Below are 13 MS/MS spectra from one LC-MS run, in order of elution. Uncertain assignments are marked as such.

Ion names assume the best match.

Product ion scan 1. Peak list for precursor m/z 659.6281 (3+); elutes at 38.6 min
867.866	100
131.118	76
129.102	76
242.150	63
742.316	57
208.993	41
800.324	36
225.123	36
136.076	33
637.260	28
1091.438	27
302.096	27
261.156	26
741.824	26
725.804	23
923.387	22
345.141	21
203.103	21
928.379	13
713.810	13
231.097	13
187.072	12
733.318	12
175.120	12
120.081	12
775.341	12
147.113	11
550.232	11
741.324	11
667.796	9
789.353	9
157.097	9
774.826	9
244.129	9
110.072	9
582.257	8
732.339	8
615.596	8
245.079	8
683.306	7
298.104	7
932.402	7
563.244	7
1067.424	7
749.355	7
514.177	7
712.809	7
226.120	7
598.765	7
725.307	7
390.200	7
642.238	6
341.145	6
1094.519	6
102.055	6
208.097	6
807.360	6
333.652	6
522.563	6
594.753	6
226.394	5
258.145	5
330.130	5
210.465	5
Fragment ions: y14 2+ at 867.87 | y1-H2O at 129.10 | b2 at 242.15 | y6 at 800.32 | b2-NH3 at 225.12 | imm(Y) at 136.08 | y5 at 637.26 | y8 at 1091.44 | y2 at 261.16 | y11 2+ M+1 at 725.80 | y15-NH3 2+ at 923.39 | y7 at 928.38 | int GE at 187.07 | y1 at 147.11 | y4 at 550.23 | y10 2+ at 667.80 | y12 2+ at 774.83 | y2-NH3 at 244.13 | y11 2+ at 725.31 | y3 at 390.20 | imm(E) at 102.06 | int VDD at 330.13
Peptide matches:
1. LQGEVDDKYQYSC(cam)ENK with an M+1 precursor [0.99]

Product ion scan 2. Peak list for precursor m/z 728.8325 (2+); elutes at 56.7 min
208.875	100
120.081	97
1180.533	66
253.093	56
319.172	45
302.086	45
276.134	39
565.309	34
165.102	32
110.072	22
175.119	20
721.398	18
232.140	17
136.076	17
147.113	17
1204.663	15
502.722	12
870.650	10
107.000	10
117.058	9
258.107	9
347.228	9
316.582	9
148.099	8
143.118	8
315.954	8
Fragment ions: imm(F) at 120.08 | y3 at 319.17 | b2 at 276.13 | y5 at 565.31 | y1 at 175.12 | y7 at 721.40 | y2 at 232.14
Peptide matches:
1. FQDDDNGVFVSGR with an M+1 precursor [0.99]

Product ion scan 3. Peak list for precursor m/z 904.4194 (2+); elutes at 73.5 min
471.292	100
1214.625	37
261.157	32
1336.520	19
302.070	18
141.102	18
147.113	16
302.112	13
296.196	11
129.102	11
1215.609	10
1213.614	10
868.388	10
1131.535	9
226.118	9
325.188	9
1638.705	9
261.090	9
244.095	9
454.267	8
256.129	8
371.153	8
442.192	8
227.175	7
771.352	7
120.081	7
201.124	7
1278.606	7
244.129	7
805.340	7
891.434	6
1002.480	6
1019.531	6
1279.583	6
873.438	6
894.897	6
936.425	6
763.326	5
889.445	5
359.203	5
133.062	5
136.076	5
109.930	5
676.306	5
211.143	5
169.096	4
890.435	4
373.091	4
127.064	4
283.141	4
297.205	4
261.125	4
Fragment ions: y4 at 471.29 | y2 at 261.16 | b12 at 1336.52 | a2 at 141.10 | y1 at 147.11 | y1-H2O at 129.10 | y15 2+ at 868.39 | y9 at 1131.54 | int PLN at 325.19 | y14 at 1638.71 | y4-NH3 at 454.27 | b3 at 256.13 | int PSGE at 371.15 | b5 at 442.19 | imm(F) at 120.08 | y10 at 1278.61 | y2-NH3 at 244.13 | b8 at 805.34 | y8 at 1002.48 | y7 at 873.44 | p-H2O 2+ at 894.90 | b7 at 676.31 | int PL at 211.14 | b2 at 169.10
Peptide matches:
1. APSGESFEEC(cam)LEPLNK with an M+1 precursor [0.99]

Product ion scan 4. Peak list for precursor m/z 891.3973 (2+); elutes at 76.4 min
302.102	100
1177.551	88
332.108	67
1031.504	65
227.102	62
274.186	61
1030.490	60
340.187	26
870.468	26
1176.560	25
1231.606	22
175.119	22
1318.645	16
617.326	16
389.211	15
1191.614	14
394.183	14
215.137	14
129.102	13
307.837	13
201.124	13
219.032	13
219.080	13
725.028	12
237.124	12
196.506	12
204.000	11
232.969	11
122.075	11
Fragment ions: b3 at 332.11 | y2 at 274.19 | y9 at 1030.49 | y8 at 870.47 | y1 at 175.12 | y5 at 617.33 | y3 at 389.21
Peptide matches:
1. TDDMSSLC(cam)GPVIDDVR with an M+2 precursor [0.90]

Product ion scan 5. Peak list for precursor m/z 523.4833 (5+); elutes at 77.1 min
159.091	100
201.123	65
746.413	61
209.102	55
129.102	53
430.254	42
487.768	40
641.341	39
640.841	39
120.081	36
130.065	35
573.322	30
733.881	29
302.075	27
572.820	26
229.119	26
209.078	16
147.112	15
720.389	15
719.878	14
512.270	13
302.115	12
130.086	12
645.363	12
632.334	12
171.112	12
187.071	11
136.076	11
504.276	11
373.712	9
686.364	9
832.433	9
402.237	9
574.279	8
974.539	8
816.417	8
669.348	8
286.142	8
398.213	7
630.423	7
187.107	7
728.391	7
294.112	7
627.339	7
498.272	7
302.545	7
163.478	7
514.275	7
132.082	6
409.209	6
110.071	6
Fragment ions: imm(W) at 159.09 | y2-NH3 at 201.12 | y7 at 746.41 | y1-H2O at 129.10 | y8 2+ at 430.25 | y9 2+ at 487.77 | b11 2+ M+1 at 641.34 | b11 2+ at 640.84 | imm(F) at 120.08 | y11 2+ M+1 at 573.32 | b12 2+ at 733.88 | y11 2+ at 572.82 | int DI at 229.12 | y1 at 147.11 | b8 2+ at 512.27 | y1-NH3 at 130.09 | y6 at 645.36 | b11-NH3 2+ at 632.33 | int VA at 171.11 | int AD at 187.07 | b4 at 504.28 | y7 2+ at 373.71 | y4 at 402.24 | y9 at 974.54 | int VAD at 286.14 | int VS at 187.11 | y7-H2O at 728.39 | y10-H2O 2+ at 514.28 | imm(H) at 110.07
Peptide matches:
1. KLFDERPHVSAWVADITSRPSAK with an M+3 precursor [0.90]

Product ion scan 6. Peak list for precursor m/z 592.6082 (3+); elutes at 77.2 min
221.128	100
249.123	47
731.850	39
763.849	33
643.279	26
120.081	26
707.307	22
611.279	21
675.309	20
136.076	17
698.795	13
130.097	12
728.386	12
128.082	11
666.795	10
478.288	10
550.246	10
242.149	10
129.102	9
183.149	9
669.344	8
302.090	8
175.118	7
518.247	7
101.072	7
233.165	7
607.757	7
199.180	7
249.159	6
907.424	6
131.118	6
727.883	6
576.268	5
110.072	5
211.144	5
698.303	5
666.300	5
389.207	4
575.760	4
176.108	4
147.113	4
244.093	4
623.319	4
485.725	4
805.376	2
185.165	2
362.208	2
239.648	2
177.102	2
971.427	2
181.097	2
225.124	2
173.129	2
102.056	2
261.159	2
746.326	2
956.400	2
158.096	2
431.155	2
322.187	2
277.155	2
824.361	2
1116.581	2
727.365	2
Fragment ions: a2 at 221.13 | b2 at 249.12 | y12-CH4SO 2+ at 731.85 | y12 2+ at 763.85 | y10 2+ at 643.28 | imm(F) at 120.08 | y11 2+ at 707.31 | y10-CH4SO 2+ at 611.28 | y11-CH4SO 2+ at 675.31 | y11-NH3 2+ at 698.80 | y3 at 478.29 | y8 2+ at 550.25 | int LQ at 242.15 | y1 at 175.12 | y8-CH4SO 2+ at 518.25 | imm(Q) at 101.07 | int FL-CO at 233.17 | y9 2+ at 607.76 | y11-H2O 2+ at 698.30 | y9-CH4SO 2+ at 575.76 | y7 2+ at 485.73 | b7 at 805.38 | b3 at 362.21 | y3 2+ at 239.65 | imm(E) at 102.06 | int FL at 261.16 | y2 at 322.19
Peptide matches:
1. TFLQADEETM(ox)DRFR with an M+1 precursor [0.99]

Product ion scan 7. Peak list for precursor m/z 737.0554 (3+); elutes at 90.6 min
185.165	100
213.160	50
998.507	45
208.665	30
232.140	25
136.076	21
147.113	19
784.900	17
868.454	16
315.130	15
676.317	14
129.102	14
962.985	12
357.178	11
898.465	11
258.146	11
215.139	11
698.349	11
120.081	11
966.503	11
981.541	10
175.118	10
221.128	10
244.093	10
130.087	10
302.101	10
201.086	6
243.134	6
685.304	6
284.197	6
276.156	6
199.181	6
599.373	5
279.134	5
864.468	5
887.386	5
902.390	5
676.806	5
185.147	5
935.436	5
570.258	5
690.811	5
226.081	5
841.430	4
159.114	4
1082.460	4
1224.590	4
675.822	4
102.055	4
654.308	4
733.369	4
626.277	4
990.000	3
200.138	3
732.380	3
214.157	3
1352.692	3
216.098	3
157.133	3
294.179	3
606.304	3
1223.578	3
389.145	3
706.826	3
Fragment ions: a2 at 185.17 | b2 at 213.16 | y17 2+ at 998.51 | y1 at 147.11 | y13 2+ at 784.90 | y7 at 868.45 | int AEN at 315.13 | y1-H2O at 129.10 | y16 2+ at 962.99 | int ENL at 357.18 | y15 2+ at 898.47 | int KE at 258.15 | int EI-CO at 215.14 | y5 at 698.35 | imm(F) at 120.08 | y17-CH4SO 2+ at 966.50 | y8 at 981.54 | int EN at 244.09 | y1-NH3 at 130.09 | int AE at 201.09 | int EI at 243.13 | b3 at 284.20 | y4 at 570.26 | int EN-H2O at 226.08 | y14 2+ at 841.43 | imm(E) at 102.06 | y17-NH3 2+ at 990.00 | y12-H2O 2+ at 732.38 | y11 at 1352.69 | int EN-CO at 216.10 | y2 at 294.18
Peptide matches:
1. VIAENLSEEEIIGLKEM(ox)FK with an M+1 precursor [0.99]

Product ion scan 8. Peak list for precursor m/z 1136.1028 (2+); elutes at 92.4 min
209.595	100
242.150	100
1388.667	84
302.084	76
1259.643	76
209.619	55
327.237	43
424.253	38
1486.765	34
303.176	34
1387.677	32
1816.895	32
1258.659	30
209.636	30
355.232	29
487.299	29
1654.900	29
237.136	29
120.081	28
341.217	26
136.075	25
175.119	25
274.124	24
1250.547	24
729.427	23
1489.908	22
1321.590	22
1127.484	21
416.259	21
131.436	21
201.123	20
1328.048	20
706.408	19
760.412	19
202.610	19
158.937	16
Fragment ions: b3 at 242.15 | y12 at 1388.67 | a4 at 327.24 | y2 at 303.18 | y16 at 1816.90 | b4 at 355.23 | y4 at 487.30 | int AGIV at 341.22 | y1 at 175.12 | y6 at 729.43 | y3 at 416.26
Peptide matches:
1. IAGIVSLEVEGEN(deam)TQLEAIQR with an M+1 precursor [0.40]
2. IAGIVSLEVEGENTQ(deam)LEAIQR with an M+1 precursor [0.25]
3. IAGIVSLEVEGENTQLEAIQR with an M+2 precursor [0.25]
Deamidation and a 13C precursor both add about 1 Da.

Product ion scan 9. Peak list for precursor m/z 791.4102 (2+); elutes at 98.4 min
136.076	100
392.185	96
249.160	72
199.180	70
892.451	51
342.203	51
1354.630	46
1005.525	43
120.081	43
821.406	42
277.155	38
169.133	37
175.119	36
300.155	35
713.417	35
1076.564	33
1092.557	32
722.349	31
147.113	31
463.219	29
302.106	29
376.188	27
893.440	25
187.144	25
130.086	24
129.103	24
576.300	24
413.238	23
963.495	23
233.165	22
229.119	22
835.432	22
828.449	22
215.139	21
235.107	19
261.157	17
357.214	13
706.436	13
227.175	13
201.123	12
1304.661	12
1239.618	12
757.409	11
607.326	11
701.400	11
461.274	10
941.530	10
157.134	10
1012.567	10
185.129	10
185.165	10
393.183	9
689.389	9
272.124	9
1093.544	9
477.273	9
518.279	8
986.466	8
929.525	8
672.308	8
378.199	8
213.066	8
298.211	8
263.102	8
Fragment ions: imm(Y) at 136.08 | b3 at 392.19 | a2 at 249.16 | y8 at 892.45 | int LDL at 342.20 | y9 at 1005.53 | y7 at 821.41 | b2 at 277.16 | int DLA at 300.16 | y10 at 1076.56 | y1 at 147.11 | y1-NH3 at 130.09 | y1-H2O at 129.10 | b5 at 576.30 | int LDLA at 413.24 | y8-CH4SO at 828.45 | y12 at 1304.66 | y7-CH4SO at 757.41 | y9-CH4SO at 941.53 | y10-CH4SO at 1012.57 | b6 at 689.39 | b10 at 1093.54 | int LAL at 298.21
Peptide matches:
1. YLDLALAAM(ox)DELVK with an M+1 precursor [0.90]

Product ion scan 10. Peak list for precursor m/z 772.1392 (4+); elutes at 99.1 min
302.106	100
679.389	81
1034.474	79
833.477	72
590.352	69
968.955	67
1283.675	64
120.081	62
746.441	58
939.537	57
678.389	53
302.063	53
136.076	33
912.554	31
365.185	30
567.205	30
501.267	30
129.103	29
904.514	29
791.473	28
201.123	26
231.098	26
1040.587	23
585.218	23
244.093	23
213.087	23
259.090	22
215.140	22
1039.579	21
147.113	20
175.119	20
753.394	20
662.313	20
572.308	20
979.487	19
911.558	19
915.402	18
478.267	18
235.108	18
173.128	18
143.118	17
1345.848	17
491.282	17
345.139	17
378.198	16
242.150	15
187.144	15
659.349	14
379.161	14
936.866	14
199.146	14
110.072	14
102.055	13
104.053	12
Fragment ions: b19 2+ at 1034.47 | y9 at 833.48 | y6 at 590.35 | b18 2+ at 968.96 | imm(F) at 120.08 | y8 at 746.44 | y1-H2O at 129.10 | y10 at 904.51 | b2 at 215.14 | y1 at 147.11 | y5 at 491.28 | y4 at 378.20 | a2 at 187.14 | imm(H) at 110.07 | imm(E) at 102.06 | imm(M) at 104.05
Peptide matches:
1. LTVSFVGNHDGEVHDTVEMLASGVVISGSK with an M+1 precursor [0.90]

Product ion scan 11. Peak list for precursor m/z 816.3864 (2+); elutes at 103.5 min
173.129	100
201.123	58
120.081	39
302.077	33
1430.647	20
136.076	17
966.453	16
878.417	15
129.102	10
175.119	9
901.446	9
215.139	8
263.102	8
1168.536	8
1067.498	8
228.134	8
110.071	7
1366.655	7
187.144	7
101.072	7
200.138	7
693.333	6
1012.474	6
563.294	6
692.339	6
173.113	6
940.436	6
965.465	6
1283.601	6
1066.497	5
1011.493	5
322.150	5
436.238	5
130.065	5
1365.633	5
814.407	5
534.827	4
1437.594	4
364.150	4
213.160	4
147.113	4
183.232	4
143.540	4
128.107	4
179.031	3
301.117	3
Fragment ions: a2 at 173.13 | b2 at 201.12 | imm(F) at 120.08 | y6 at 878.42 | y1 at 175.12 | y7-CH4SO at 901.45 | int FD at 263.10 | y8 M+1 at 1067.50 | imm(Q) at 101.07 | y4 at 563.29 | y5 at 692.34 | y8 at 1066.50 | y2 at 322.15 | y11-CH4SO at 1365.63 | int FDT at 364.15
Peptide matches:
1. TVFDTTSWEQLM(ox)R with an M+2 precursor [0.99]

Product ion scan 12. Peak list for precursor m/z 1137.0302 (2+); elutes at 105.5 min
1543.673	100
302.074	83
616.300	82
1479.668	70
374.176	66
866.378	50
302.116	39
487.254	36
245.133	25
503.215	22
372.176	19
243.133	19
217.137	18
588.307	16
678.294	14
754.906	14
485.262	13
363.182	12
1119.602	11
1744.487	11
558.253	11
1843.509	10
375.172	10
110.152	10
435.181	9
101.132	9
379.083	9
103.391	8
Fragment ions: y14 at 1543.67 | b5 at 616.30 | y14-CH4SO at 1479.67 | b3 at 374.18 | y8 at 866.38 | b4 at 487.25 | b2 at 245.13 | int ELE at 372.18 | int IE at 243.13 | a2 at 217.14 | a5 at 588.31 | int PTM(ox)AFN at 678.29 | int IELE at 485.26 | y3 at 363.18
Peptide matches:
1. MIELEIPTM(ox)AFNPYGGEMGR with an M+1 precursor [0.90]

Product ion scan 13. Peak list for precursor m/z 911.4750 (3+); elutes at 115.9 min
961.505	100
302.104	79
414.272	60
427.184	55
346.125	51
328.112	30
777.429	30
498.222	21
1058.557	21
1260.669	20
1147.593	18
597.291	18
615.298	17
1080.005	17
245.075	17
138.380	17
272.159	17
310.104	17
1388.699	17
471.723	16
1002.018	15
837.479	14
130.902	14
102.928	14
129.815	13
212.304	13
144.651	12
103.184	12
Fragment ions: y9 at 961.51 | y4 at 414.27 | b4-H2O at 427.18 | b3 at 346.13 | b3-H2O at 328.11 | y7 at 777.43 | b5-H2O at 498.22 | y12 at 1260.67 | y11 at 1147.59 | b6-H2O at 597.29 | b6 at 615.30 | b2 at 245.08 | int TVA at 272.16 | y14 at 1388.70
Peptide matches:
1. EDTVAVLVSLGADAGALADPSPEHPLGK with an M+3 precursor [0.90]

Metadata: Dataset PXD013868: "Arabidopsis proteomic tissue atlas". Organism(s): Arabidopsis thaliana. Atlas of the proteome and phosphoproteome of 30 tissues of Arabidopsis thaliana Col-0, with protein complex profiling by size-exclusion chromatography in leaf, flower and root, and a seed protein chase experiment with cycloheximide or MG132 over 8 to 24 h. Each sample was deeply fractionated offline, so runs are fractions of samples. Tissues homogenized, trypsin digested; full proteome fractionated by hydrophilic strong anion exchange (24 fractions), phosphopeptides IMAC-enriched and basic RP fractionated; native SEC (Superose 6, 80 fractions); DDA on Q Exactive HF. Sample conditions: strain: Columbia-0; genotype: wild type. Digestion protease: trypsin. The spectra come from Q Exactive HF, and fragmentation was by HCD.